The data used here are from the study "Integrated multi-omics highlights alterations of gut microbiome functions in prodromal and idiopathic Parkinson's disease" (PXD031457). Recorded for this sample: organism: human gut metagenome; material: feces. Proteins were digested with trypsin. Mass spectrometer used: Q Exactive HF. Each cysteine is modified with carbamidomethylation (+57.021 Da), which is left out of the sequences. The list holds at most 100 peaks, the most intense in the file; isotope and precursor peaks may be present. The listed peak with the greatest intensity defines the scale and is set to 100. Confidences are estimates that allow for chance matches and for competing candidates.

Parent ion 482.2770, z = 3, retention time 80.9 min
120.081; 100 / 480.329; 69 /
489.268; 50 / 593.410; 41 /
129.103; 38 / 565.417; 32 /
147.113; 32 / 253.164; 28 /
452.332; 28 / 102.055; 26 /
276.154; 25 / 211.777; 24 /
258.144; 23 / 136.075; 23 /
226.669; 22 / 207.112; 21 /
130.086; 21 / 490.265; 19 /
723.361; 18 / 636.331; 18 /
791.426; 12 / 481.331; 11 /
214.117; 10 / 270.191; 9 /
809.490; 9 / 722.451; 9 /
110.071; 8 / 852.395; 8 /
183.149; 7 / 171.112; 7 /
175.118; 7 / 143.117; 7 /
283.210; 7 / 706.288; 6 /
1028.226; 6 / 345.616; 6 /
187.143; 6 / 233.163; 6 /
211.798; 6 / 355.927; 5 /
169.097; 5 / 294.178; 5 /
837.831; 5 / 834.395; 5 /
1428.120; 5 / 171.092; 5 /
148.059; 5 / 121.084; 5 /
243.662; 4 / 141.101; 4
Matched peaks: y1 +K 147.113, y2 +E 276.154, y5 +GGV 489.268, y6 +F 636.331, y7 +S 723.361, y8 +E 852.395, b2 +LR 270.191, b4 +PL 480.329, b5 +I 593.410, b6 +E 722.451, b7 +S 809.490, y1-H2O 129.103, y1-NH3 130.086, y2-H2O 258.144, y8-H2O 834.395, b2-NH3 253.164, b3-H2O++ 175.118, a4 452.332, a5 565.417, internal-GGV 214.117, immonium E 102.055, immonium F 120.081, immonium F M+1 121.084, b4 M+1 481.331
Possible identities: {"LRPLIESFGGVEK": 0.99}
Modified residues: none
Elemental formula: C66H109N17O19
Calculated mass: 1443.8086 Da
Mass error: +0.4 ppm
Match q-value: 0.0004
Measured neutral mass: 1443.809 Da
Residues whose order the peaks leave open: L1-R2, P3-L4, G9-V11